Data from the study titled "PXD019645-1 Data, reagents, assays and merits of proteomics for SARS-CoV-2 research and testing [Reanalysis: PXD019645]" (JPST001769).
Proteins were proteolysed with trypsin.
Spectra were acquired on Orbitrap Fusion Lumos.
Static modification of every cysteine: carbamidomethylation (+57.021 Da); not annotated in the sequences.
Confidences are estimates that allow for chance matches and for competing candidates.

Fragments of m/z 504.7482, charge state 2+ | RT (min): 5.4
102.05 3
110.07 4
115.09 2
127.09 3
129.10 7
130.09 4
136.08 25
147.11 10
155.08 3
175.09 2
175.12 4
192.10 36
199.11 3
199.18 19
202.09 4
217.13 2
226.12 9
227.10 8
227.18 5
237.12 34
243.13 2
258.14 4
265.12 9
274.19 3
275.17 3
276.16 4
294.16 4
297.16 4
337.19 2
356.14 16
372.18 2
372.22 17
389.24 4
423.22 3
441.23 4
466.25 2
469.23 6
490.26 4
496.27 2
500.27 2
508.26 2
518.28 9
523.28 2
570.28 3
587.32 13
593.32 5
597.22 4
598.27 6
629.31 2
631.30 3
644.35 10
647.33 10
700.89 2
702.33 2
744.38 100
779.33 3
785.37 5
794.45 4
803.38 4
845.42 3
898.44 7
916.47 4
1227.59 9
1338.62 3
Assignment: YTPEEIEK
Probability correct: 99%
Alternative assignments: n/a
Modified residues: none; Mass error: +0.7 ppm; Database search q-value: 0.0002; Neutral mass: 1007.482 Da
Interpreted peaks: y1 147.11, y2 276.16, y3 389.24, y4 518.28, y5 647.33, y6 744.38, y7 845.42, y7 2+ 423.22, b2 265.12, y1-H2O 129.10, y1-NH3 130.09, y2-H2O 258.14, y4-H2O 500.27, y5-H2O 629.31, a2 237.12, int TP 199.11, int PE 227.10, int EI 243.13, int PEE 356.14, int EEI 372.18, int PEEI 469.23, int PEEIE 598.27, Imm-E 102.05, Imm-Y 136.08